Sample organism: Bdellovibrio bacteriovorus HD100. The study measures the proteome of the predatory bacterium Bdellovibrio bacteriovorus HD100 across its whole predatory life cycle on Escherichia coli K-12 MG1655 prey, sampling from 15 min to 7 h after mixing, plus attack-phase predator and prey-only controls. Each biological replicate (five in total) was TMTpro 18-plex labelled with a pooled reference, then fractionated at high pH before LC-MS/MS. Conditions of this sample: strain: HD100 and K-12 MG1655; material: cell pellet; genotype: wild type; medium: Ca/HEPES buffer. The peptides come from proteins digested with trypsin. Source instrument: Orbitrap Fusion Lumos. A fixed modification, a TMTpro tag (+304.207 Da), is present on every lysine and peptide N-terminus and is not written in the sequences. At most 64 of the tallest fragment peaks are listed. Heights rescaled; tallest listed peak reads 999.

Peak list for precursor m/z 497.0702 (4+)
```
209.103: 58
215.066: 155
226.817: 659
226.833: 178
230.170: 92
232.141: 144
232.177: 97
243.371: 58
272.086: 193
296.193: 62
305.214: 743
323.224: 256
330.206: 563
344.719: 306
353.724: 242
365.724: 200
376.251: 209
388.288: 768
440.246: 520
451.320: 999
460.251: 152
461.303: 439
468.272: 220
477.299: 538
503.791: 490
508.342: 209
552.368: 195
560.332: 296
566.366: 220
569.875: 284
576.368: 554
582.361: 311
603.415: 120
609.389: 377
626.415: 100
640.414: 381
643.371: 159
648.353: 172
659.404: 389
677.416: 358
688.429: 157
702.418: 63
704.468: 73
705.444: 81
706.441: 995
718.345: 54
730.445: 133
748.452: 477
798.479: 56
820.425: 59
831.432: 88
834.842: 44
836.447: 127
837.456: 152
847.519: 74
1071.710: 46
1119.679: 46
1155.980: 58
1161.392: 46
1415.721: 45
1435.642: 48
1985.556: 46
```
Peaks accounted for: 296.193 y3-H2O++; 305.214 whole tag; 344.719 y4-H2O++; 353.724 y4++; 376.251 b1; 451.320 y1; 477.299 b2; 552.368 y2; 569.875 y5++; 576.368 b3; 603.415 int AVK; 609.389 y3; 640.414 b7++; 659.404 b4-H2O; 677.416 b4; 688.429 y4-H2O; 706.441 y4; 730.445 b5-H2O; 748.452 b5; 847.519 b6
Candidate peptides:
1. ATVTAVKPGTK | very strong, 99%
PTMs: only the fixed ones
Intensity explained: 49%
Cleavages seen: 10 of 10
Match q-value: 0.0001
Organism: Bdellovibrio bacteriovorus
Neutral mass: 1984.252 Da